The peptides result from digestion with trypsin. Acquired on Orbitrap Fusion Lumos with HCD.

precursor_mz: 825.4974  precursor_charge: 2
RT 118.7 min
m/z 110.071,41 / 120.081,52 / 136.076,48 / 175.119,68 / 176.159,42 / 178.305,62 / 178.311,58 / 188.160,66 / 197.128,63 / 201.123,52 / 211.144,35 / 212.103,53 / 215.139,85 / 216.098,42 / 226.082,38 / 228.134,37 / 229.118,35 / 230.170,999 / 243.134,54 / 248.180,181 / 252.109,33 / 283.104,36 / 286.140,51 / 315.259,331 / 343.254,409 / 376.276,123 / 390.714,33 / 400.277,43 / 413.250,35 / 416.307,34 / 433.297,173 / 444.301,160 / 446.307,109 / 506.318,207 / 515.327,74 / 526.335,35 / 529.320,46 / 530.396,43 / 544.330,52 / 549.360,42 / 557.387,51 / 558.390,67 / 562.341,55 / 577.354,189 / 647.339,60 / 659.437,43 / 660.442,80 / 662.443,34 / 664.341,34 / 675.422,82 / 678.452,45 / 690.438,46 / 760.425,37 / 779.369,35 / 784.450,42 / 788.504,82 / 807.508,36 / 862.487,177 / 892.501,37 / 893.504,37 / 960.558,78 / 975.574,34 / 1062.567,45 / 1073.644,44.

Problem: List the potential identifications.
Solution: [TMT6plex]-IYAIGDILEGK[TMT6plex]
Chance of being right: 99%

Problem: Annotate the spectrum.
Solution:
* 136.076 = immonium Y
* 230.170 = whole tag
* 286.140 = int. IGD
* 315.259 = a1
* 343.254 = b1
* 376.276 = y1
* 433.297 = y2
* 506.318 = b2
* 544.330 = y3-H2O
* 549.360 = a3
* 562.341 = y3
* 577.354 = b3
* 662.443 = a4
* 675.422 = y4
* 690.438 = b4
* 788.504 = y5
* 862.487 = b6
* 960.558 = y7
* 975.574 = b7
* 1073.644 = y8

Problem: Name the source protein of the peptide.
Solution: Thioredoxin reductase 1, cytoplasmic (Txnrd1, Q9JMH6), residues 443 to 453.

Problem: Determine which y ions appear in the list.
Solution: y1, y2, y3, y4, y5, y7 and y8.

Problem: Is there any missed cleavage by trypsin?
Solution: No, none.